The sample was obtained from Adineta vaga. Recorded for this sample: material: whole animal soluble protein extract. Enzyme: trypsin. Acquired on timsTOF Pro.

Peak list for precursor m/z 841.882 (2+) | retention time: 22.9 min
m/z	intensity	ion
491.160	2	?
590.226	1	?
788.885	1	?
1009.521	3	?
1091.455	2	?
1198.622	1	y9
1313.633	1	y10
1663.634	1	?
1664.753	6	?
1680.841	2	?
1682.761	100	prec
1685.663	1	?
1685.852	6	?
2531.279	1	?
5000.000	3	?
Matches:
- [Gln->pyro-Glu]-QEEDKEKYETLC[Carbamidomethyl]K 0.60